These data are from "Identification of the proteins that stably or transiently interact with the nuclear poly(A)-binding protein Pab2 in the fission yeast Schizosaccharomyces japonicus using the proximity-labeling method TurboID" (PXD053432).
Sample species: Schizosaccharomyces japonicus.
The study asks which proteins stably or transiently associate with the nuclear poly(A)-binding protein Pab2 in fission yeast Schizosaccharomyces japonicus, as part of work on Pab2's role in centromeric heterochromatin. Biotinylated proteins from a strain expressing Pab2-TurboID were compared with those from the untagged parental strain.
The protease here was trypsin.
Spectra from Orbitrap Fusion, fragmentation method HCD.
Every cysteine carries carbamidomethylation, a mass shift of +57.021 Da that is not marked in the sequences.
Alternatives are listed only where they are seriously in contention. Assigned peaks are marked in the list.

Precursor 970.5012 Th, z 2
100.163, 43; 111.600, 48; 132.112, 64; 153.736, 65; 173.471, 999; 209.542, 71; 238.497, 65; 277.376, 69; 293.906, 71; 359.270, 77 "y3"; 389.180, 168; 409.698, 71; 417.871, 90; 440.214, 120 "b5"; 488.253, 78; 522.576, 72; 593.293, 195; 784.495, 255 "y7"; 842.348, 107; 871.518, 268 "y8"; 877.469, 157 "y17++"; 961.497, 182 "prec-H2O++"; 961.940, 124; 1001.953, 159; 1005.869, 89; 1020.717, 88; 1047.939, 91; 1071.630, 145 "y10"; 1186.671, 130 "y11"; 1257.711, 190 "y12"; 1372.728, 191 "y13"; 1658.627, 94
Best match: GEGPVQDADSLSPTQVLVK (prob. 99%)
PTMs: none
Chemical formula: C83H138N22O31
Calculated monoisotopic mass: 1938.9898 Da
Matched intensity: 37%
Bond coverage: 9 of 18
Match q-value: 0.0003
Protein match: Peptidase (SJAG_04376, B6K6N9)
Organism: Schizosaccharomyces japonicus
Observed mass: 1938.988 Da